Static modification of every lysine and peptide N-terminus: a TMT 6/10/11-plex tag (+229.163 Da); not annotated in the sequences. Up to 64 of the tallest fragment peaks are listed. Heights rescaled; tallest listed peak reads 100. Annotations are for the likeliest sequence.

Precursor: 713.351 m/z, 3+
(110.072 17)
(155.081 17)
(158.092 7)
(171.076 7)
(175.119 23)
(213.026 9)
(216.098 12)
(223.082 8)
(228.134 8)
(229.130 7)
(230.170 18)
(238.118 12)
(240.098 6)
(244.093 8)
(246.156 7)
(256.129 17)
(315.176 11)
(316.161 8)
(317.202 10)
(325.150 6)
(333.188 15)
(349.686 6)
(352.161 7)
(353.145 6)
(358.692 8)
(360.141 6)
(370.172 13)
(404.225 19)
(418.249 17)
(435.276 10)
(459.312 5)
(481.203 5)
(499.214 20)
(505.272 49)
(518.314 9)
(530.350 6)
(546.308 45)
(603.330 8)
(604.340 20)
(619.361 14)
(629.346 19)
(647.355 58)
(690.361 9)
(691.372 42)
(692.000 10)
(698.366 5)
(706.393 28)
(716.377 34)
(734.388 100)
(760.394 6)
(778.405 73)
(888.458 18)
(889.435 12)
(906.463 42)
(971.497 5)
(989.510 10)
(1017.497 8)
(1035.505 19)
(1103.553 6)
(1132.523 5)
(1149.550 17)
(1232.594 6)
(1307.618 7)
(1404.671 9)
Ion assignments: 175.119 -> y1 +R, 246.156 -> y2 +A, 333.188 -> y3 +S, 404.225 -> y4 +A, 505.272 -> y5 +T, 604.340 -> y6 +V, 691.372 -> y7 +S, 778.405 -> y8 +S, 906.463 -> y9 +Q, 1035.505 -> y10 +E, 1149.550 -> y11 +N, 1307.618 -> y13 +GT, 1404.671 -> y14 +P, 317.202 -> b1 +S, 418.249 -> b2 +T, 546.308 -> b3 +Q, 647.355 -> b4 +T, 734.388 -> b5 +S, 888.458 -> b7 +PG, 989.510 -> b8 +T, 1103.553 -> b9 +N, 1232.594 -> b10 +E, 158.092 -> y1-NH3, 229.130 -> y2-NH3, 315.176 -> y3-H2O, 316.161 -> y3-NH3, 760.394 -> y8-H2O, 889.435 -> y9-NH3, 1017.497 -> y10-H2O, 1132.523 -> y11-NH3, 629.346 -> b4-H2O, 716.377 -> b5-H2O, 971.497 -> b8-H2O, 518.314 -> a3, 619.361 -> a4, 706.393 -> a5, 155.081 -> PG internal, 216.098 -> TN internal, 238.118 -> PGT-H2O internal, 244.093 -> NE internal, 256.129 -> PGT internal, 370.172 -> PGTN internal, 499.214 -> PGTNE internal, 230.170 -> intact tag
Ranking:
1) STQTSPGTNEQSSVTASAR (very strong)
PTMs: only the fixed ones
Chemical formula: C82[13C]4H145N26[15N]O36
Theoretical neutral mass: 2137.0450 Da
Matched intensity: 85%
Observed mass: 2137.031 Da
Order taken from the database: none

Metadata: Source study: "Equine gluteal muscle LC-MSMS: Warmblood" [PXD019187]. The sample was prepared from Equus caballus. The sample was digested using trypsin. Spectrometer: Q Exactive HF.